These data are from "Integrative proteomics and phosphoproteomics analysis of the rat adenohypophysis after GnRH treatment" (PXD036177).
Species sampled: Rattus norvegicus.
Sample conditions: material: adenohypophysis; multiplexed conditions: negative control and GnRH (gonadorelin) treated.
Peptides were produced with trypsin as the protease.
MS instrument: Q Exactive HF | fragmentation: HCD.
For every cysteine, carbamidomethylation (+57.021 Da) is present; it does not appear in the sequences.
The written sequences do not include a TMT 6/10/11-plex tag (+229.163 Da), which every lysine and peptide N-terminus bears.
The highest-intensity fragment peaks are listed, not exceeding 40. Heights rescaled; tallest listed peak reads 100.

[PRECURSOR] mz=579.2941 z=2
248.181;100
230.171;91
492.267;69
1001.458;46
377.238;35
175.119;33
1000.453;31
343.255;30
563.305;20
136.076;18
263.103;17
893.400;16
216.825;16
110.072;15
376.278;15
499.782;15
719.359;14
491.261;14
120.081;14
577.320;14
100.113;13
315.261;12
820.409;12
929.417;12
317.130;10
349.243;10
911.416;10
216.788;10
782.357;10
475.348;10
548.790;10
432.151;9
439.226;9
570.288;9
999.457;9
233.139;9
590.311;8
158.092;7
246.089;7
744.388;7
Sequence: SWSETYR
Confidence in the match: uncertain
Ion assignments: y1 (175.12), y3 (439.23), b3 (590.31), b4 (719.36), b5 (820.41), y1-NH3 (158.09), parent-H2O(2+) (570.29), immonium Y (136.08), whole tag (230.17)